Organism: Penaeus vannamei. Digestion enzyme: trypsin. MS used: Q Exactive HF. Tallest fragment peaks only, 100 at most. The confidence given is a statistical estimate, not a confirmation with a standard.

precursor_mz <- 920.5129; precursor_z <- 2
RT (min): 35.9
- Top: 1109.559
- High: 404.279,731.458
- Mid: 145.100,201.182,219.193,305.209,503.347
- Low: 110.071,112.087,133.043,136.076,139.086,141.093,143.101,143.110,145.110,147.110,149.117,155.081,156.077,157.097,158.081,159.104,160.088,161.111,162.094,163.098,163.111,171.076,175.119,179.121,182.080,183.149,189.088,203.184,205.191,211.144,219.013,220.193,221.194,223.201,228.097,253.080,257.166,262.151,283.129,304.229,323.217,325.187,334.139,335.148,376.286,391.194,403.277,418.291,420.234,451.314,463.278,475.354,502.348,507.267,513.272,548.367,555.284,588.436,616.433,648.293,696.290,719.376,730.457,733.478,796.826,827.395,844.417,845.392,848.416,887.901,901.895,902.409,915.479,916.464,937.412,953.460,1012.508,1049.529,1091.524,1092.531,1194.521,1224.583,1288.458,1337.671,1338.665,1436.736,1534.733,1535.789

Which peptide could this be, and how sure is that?
[+304.2054]-VVIDPPAPVQEESR (confidence 99%)

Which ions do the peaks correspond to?
imm. R-NH3	112.09
y1	175.12
y2	262.15
internal-PVQ	325.19
a1	376.29
y3	391.19
b1	404.28
a2	475.35
b2	503.35
y10++	555.28
a3	588.44
b3	616.43
y5	648.29
b4	731.46
y7-NH3	827.40
y7	844.42
y9	1012.51
y10-NH3	1092.53
y10	1109.56
y11	1224.58
y12	1337.67
y12 isotope	1338.67
y13	1436.74

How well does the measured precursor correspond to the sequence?
Error in ppm: +3.7 (calculated m/z 920.5095).

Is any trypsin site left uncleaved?
Missed cleavages: none.

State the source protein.
Putative connectin-like (C7M84_010116, A0A3R7SR67), residues 370 to 383.